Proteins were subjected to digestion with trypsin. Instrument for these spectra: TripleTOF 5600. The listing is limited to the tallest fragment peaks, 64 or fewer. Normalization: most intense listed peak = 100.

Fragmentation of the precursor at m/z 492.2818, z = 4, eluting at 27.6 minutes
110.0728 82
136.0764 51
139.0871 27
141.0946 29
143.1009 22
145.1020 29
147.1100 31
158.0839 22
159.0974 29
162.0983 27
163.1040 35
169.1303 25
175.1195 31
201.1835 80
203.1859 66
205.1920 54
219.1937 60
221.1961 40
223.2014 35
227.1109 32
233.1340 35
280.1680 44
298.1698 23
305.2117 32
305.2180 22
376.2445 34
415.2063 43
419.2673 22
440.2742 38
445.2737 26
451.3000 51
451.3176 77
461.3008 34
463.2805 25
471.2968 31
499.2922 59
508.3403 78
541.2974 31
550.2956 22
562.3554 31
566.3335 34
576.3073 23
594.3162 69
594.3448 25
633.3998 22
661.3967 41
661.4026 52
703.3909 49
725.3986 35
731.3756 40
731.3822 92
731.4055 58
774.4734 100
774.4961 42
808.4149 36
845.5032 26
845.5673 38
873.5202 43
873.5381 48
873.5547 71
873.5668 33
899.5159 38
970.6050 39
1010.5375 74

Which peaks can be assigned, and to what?
110.0728  imm H
305.2117  whole tag
376.2445  b1
445.2737  b2-H2O
451.3176  y1
463.2805  b2
508.3403  y2
541.2974  b8-H2O²⁺
550.2956  b8²⁺
566.3335  a3
576.3073  b3-H2O
594.3162  b3
731.3822  b4
1010.5375  b7-H2O

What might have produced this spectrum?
{"[+304.2054]-ASMHPVTAM[+15.9949]LVGK[+304.2054]": 0.99}

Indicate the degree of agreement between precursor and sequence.
Against the calculated m/z of 492.2823, the error is -1.0 ppm.

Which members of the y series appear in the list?
y1 and y2.

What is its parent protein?
Leukotriene A(4) hydrolase (LTA4H, A0ABI7XWI5), residues 602 to 614.

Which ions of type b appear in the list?
b1, b2, b3, b4 and b8.